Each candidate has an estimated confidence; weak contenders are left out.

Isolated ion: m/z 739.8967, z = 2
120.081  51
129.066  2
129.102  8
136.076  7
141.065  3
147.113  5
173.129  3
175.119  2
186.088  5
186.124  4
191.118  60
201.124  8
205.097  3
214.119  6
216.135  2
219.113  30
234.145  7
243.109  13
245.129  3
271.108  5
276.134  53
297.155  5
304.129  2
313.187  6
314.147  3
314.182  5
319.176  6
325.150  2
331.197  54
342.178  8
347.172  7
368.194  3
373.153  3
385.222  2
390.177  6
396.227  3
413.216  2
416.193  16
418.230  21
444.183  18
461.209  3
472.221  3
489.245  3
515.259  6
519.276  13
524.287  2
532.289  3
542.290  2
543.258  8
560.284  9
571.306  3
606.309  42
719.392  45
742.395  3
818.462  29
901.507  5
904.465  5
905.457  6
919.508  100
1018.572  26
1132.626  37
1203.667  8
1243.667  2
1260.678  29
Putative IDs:
* AFGANVTVISTSPSK 99%
Mods: none
Mass error: +0.8 ppm
Bonds covered: 13 of 14
Species: Solanum lycopersicum
Order not shown by the fragments: A1-F2
Annotated peaks: 147.113 y1, 234.145 y2, 331.197 y3, 418.230 y4, 519.276 y5, 606.309 y6, 719.392 y7, 818.462 y8, 919.508 y9, 1018.572 y10, 1132.626 y11, 1203.667 y12, 1260.678 y13, 219.113 b2, 276.134 b3, 347.172 b4, 461.209 b5, 560.284 b6, 129.102 y1-18, 216.135 y2-18, 313.187 y3-18, 901.507 y9-18, 444.183 b5-17, 543.258 b6-17, 742.395 b8-18, 191.118 a2, 319.176 a4, 532.289 a6, 129.066 int GA, 173.129 int VT-28, 186.088 int AN, 186.124 int NV-28, 201.124 int VT, 205.097 int FG, 214.119 int NV, 243.109 int GAN, 342.178 int GANV, 390.177 int FGAN, 120.081 imm F

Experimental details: Sample organism: Solanum lycopersicum. The sample: strain: Micro-Tom; material: stamens from 10 mm floral buds. Proteins were cut into peptides with trypsin. Measured on Q Exactive.